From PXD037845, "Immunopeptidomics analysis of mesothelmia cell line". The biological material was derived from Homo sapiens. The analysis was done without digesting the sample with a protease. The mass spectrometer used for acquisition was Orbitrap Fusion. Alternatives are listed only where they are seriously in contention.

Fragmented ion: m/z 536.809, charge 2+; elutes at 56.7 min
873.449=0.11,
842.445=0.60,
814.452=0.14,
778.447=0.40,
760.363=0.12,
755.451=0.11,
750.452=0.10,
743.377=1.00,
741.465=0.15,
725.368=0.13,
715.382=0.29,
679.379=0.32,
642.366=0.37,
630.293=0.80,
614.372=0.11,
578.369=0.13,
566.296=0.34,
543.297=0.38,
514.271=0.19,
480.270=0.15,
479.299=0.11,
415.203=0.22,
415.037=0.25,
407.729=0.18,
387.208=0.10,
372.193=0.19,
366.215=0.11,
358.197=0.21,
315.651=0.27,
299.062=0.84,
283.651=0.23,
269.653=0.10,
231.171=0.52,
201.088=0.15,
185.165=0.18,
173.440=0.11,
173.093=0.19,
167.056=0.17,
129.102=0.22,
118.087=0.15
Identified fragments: 118.087 = y1, 231.171 = y2, 201.088 = b2, 630.293 = b6, 315.651 = b6(2+), 743.377 = b7, 372.193 = b7(2+), 842.445 = b8, 566.296 = b6-CH4SO, 679.379 = b7-CH4SO, 725.368 = b7-H2O, 778.447 = b8-CH4SO, 173.093 = a2, 715.382 = a7, 814.452 = a8, 415.203 = GPM(+15.99)I internal
Call: AEKGPM(+15.99)IVLV
Probability: 99%
PTMs: oxidation on M6 | Elemental formula: C48H85N11O14S | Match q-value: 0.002 | Precursor neutral mass: 1071.603 Da